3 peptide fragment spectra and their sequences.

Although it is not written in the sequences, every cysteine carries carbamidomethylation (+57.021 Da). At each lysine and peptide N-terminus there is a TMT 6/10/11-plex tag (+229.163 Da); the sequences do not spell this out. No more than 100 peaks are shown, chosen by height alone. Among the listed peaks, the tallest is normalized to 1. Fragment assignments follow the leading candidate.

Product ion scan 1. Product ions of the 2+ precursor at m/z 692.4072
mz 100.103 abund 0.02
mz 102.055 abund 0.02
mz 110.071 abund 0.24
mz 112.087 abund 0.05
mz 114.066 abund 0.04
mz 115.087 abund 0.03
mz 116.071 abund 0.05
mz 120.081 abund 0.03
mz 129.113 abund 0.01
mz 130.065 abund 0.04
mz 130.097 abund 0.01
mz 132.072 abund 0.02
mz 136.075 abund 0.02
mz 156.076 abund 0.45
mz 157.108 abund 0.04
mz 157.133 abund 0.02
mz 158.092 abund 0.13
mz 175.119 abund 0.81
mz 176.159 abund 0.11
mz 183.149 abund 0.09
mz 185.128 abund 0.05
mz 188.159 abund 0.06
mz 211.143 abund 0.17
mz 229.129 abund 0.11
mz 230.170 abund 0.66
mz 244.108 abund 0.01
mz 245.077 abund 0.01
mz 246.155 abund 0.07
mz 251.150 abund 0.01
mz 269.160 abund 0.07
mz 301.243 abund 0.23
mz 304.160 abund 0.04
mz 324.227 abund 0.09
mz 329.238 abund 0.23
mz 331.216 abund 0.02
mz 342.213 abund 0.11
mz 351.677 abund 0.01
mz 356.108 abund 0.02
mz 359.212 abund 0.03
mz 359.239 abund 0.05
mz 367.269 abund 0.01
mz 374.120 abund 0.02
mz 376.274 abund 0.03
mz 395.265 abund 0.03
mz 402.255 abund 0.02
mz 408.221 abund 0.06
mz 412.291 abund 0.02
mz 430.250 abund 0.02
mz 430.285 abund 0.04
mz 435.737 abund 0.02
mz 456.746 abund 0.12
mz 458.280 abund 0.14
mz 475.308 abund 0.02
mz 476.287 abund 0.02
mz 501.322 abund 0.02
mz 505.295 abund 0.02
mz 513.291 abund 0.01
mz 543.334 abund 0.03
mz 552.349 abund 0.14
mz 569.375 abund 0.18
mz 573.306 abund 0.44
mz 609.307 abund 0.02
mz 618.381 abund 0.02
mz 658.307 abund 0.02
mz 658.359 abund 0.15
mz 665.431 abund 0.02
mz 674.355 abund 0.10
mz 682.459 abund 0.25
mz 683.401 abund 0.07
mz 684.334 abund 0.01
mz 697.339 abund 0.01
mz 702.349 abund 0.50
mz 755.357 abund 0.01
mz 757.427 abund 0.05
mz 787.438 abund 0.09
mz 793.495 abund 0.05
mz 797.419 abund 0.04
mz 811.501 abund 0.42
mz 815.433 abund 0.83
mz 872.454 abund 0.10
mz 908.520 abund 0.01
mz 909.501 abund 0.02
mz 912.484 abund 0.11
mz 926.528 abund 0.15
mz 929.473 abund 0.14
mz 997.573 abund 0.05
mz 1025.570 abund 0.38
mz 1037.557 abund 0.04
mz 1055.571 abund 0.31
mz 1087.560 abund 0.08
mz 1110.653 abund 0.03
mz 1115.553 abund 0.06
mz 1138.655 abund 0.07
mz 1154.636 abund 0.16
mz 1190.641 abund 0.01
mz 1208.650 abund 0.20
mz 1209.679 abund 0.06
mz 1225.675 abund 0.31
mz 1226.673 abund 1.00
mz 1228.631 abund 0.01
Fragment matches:
- 175.119: y1 +R
- 246.155: y2 +A
- 359.239: y3 +L
- 569.375: y5 +PL
- 682.459: y6 +L
- 811.501: y7 +E
- 926.528: y8 +D
- 1055.571: y9 +E
- 329.238: b1 +V
- 458.280: b2 +E
- 573.306: b3 +D
- 702.349: b4 +E
- 815.433: b5 +L
- 912.484: b6 +P
- 1025.570: b7 +L
- 1138.655: b8 +L
- 1209.679: b9 +A
- 157.108: y1-H2O
- 158.092: y1-NH3
- 229.129: y2-NH3
- 342.213: y3-NH3
- 552.349: y5-NH3
- 665.431: y6-NH3
- 793.495: y7-H2O
- 908.520: y8-H2O
- 909.501: y8-NH3
- 1037.557: y9-H2O
- 684.334: b4-H2O
- 797.419: b5-H2O
- 301.243: a1
- 430.285: a2
- 674.355: a4
- 787.438: a5
- 997.573: a7
- 1110.653: a8
- 683.401: prec-H2O²⁺
- 157.133: int(LA-CO)
- 183.149: int(LP-CO)
- 185.128: int(LA)
- 211.143: int(LP)
- 245.077: int(ED)
- 324.227: int(LPL)
- 356.108: int(EDE-H2O)
- 374.120: int(EDE)
- 395.265: int(PLLA)
- 102.055: imm E
- 112.087: imm R-NH3
- 129.113: imm R
- 230.170: tag ion
Peptide call: VEDELPLLAR
Conf.: 99%

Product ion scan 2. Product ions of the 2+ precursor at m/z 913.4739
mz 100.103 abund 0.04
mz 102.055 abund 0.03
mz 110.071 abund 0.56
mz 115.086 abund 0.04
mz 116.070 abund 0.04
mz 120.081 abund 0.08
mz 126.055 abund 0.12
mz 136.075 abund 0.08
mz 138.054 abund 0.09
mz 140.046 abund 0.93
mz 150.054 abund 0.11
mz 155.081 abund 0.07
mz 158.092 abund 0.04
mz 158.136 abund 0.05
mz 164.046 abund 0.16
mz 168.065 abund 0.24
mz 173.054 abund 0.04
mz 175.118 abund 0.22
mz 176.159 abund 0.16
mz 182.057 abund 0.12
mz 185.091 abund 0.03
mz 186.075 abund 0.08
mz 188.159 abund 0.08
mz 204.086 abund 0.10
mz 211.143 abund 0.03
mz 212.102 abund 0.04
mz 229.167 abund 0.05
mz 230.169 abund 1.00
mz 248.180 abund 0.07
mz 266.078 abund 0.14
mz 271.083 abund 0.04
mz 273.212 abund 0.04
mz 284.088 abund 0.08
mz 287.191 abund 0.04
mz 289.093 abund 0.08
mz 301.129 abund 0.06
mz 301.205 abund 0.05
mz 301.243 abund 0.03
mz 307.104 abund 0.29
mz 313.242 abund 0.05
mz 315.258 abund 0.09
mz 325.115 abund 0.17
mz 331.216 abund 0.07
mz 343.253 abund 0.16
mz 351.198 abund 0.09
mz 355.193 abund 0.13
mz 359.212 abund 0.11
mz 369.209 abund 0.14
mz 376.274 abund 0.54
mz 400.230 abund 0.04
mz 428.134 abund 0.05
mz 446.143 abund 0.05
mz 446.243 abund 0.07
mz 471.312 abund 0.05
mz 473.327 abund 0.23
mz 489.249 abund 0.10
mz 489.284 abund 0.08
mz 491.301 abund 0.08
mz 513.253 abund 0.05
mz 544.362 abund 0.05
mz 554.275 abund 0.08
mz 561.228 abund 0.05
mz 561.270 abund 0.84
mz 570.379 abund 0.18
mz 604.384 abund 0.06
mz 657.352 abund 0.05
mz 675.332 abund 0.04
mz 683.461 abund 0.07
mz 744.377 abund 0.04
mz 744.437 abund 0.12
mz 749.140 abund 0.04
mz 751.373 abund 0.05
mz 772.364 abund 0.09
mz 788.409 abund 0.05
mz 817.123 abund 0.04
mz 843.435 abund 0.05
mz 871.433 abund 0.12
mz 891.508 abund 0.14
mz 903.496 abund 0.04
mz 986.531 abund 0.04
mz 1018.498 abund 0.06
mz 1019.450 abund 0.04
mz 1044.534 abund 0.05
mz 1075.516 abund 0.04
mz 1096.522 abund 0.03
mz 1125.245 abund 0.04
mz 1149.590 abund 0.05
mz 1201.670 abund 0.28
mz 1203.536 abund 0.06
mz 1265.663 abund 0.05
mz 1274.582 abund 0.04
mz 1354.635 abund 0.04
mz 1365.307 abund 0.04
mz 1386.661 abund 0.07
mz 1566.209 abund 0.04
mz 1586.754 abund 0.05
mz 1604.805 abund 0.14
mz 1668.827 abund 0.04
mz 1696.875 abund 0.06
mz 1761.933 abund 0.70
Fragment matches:
- 376.274: y1 +K
- 491.301: y2 +D
- 604.384: y3 +I
- 1265.663: y9
- 359.212: b1 +E
- 446.243: b2 +S
- 561.270: b3 +D
- 772.364: b5 +PN
- 871.433: b6 +V
- 1018.498: b7 +F
- 1075.516: b8 +G
- 744.437: y5-CH4SO
- 891.508: y6-CH4SO
- 1201.670: y9-CH4SO
- 1386.661: b11-CH4SO
- 331.216: a1
- 843.435: a6
- 102.055: imm E
- 120.081: imm F
- 230.169: tag ion
Peptide call: ESDPNVFGM[Oxidation]IDK
Conf.: 99%

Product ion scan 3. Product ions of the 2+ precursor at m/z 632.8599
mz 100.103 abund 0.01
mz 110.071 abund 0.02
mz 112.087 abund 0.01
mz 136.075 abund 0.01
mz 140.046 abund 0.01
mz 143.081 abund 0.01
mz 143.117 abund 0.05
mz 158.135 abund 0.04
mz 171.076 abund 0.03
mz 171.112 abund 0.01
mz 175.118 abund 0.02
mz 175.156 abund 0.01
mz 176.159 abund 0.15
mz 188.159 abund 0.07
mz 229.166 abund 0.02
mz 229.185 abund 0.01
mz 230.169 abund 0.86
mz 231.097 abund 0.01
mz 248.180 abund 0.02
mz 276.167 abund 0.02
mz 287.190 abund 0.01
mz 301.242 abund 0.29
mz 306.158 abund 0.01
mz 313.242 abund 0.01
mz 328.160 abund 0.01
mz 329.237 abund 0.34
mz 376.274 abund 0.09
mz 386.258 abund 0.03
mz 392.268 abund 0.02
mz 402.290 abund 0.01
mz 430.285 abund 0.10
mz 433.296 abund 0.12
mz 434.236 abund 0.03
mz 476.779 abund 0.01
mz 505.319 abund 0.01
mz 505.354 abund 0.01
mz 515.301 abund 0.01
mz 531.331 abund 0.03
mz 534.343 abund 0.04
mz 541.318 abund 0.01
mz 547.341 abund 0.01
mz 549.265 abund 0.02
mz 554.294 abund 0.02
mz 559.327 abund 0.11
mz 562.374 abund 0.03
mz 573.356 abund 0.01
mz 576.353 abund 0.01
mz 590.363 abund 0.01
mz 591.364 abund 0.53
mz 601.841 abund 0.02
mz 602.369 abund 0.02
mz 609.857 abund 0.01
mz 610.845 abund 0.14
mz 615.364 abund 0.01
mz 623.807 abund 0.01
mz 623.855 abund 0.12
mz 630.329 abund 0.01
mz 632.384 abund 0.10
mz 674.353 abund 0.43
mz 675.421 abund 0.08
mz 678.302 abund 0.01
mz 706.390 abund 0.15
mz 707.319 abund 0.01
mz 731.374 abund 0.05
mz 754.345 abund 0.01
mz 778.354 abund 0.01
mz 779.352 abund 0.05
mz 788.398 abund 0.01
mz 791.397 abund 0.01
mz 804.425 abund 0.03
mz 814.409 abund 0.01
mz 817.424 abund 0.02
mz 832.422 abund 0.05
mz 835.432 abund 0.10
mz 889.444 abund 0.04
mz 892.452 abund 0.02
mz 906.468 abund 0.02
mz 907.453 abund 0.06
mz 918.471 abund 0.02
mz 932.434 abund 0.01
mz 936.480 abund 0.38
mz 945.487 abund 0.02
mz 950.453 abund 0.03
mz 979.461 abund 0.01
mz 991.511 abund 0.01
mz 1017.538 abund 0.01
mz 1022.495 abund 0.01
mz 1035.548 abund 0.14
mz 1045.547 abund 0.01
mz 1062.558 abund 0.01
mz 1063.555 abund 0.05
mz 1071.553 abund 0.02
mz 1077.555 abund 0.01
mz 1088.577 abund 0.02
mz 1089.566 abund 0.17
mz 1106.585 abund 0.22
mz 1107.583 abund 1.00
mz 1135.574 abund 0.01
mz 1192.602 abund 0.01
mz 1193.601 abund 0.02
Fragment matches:
- 376.274: y1 +K
- 433.296: y2 +G
- 534.343: y3 +T
- 591.364: y4 +G
- 706.390: y5 +D
- 835.432: y6 +E
- 936.480: y7 +T
- 329.237: b1 +V
- 430.285: b2 +T
- 559.327: b3 +E
- 674.353: b4 +D
- 731.374: b5 +G
- 832.422: b6 +T
- 889.444: b7 +G
- 573.356: y4-H2O
- 817.424: y6-H2O
- 918.471: y7-H2O
- 541.318: b3-H2O
- 814.409: b6-H2O
- 301.242: a1
- 402.290: a2
- 531.331: a3
- 804.425: a6
- 623.855: prec-H2O²⁺
- 231.097: int(TE)
- 230.169: tag ion
Peptide call: VTEDGTGK
Conf.: 99%

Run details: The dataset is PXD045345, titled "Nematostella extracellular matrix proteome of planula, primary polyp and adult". Source organism: Nematostella vectensis. Enzyme: trypsin. Instrument of acquisition: Q Exactive.